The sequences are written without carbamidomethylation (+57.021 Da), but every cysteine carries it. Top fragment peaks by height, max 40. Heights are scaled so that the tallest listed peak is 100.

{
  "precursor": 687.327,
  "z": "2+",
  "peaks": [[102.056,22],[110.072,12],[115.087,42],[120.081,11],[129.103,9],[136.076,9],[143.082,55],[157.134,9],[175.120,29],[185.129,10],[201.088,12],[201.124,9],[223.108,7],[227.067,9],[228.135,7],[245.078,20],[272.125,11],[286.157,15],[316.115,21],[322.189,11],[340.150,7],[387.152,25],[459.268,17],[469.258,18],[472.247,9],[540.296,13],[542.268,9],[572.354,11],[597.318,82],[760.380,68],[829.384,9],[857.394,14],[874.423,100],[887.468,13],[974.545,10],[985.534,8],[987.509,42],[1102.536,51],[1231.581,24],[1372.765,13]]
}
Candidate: AAEDLNYGAFFR 0.99
Matched intensity: 80%
Cleavages seen: 10 of 11
From protein: Pyrimidine monooxygenase RutA (rutA, A0ABY3YWV0)
Location: 27-38
Organism: Streptomyces rimosus
Measured neutral mass: 1372.639 Da
Order not fixed by the main ion series: none
Peaks accounted for: imm E at 102.056, a2 at 115.087, imm F at 120.081, imm Y at 136.076, b2 at 143.082, y1 at 175.120, int AE at 201.088, int ED-H2O at 227.067, int LN at 228.135, int ED at 245.078, b3 at 272.125, int AED at 316.115, y2 at 322.189, b4 at 387.152, y3 at 469.258, y4 at 540.296, y5 at 597.318, y6 at 760.380, y7-NH3 at 857.394, y7 at 874.423, y8 at 987.509, y9 at 1102.536, y10 at 1231.581

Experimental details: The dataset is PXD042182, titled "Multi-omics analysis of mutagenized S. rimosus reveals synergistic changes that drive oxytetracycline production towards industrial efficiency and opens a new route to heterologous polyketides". Sample source (organism): Streptomyces rimosus subsp. rimosus. Multi-omics comparison of wild-type Streptomyces rimosus with a classical-mutagenesis oxytetracycline hyperproducer, and a derivative in which the oxytetracycline cluster was deleted, grown in mannitol minimal medium. Label-free proteomes were taken during the oxytetracycline production phase (24 h) in biological triplicates. The runs here are MaxQuant peak-list partitions that each contain spectra from all samples. Recorded for this sample: material: cells. Peptides were produced with trypsin as the protease. Data were collected on Q Exactive HF. Note that fragments of known charge are reported as if singly charged.